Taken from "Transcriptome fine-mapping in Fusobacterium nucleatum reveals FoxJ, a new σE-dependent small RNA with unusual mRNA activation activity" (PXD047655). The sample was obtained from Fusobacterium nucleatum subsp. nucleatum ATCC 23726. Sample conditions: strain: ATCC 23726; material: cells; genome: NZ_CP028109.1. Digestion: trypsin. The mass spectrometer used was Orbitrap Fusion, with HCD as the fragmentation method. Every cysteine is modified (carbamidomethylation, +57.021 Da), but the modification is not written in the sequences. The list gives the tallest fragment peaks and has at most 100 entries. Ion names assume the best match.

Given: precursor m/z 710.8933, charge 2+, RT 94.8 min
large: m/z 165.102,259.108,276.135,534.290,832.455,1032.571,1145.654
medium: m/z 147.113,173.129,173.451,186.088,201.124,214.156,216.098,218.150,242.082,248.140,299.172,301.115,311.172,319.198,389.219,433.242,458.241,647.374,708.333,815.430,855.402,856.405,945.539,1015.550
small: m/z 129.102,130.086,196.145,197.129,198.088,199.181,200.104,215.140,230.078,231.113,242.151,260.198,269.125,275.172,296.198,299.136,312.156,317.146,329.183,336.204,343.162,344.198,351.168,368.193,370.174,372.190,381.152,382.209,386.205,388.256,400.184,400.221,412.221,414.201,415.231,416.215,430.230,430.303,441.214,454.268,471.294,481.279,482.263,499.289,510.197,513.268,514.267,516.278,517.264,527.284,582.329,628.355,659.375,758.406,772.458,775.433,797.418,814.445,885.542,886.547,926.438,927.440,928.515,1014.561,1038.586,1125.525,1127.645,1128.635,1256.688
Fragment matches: 147.11 [y1]; 218.15 [y2]; 319.20 [y3]; 433.24 [y4]; 534.29 [y5]; 647.37 [y6]; 775.43 [y7]; 832.46 [y8]; 945.54 [y9]; 1032.57 [y10]; 1145.65 [y11]; 276.14 [b2]; 389.22 [b3]; 129.10 [y1-H2O]; 130.09 [y1-NH3]; 201.12 [y2-NH3]; 415.23 [y4-H2O]; 416.22 [y4-NH3]; 516.28 [y5-H2O]; 517.26 [y5-NH3]; 758.41 [y7-NH3]; 814.45 [y8-H2O]; 815.43 [y8-NH3]; 928.52 [y9-NH3]; 1014.56 [y10-H2O]; 1015.55 [y10-NH3]; 1127.65 [y11-H2O]; 1128.64 [y11-NH3]; 259.11 [b2-NH3]; 372.19 [b3-NH3]; 458.24 [b4-H2O]; 248.14 [a2]; 186.09 [int(GQ)]; 197.13 [int(LT-H2O)]; 198.09 [int(TN-H2O)]; 214.16 [int(QL-CO)]; 215.14 [int(LT)]; 216.10 [int(TN)]; 242.15 [int(QL)]; 299.14 [int(TNT-H2O)]; 299.17 [int(LGQ)]; 311.17 [int(QLS-H2O)]; 317.15 [int(TNT)]; 329.18 [int(QLS)]; 386.21 [int(SLGQ)]; 400.22 [int(GQLT)]; 430.23 [int(LTNT)]
Suggested sequence: FQLSLGQLTNTAK
ID confidence: 99%
Modifications: none
Elemental formula: C63H105N17O20
Monoisotopic mass: 1419.7722 Da
Share of listed intensity explained: 66%
Backbone bonds with an ion: 11 of 12
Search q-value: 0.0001
Source protein: Large ribosomal subunit protein uL29 (rpmC, Q8RIG3)
Protein positions: 30-42
Species: Fusobacterium nucleatum
Precursor neutral mass: 1419.772 Da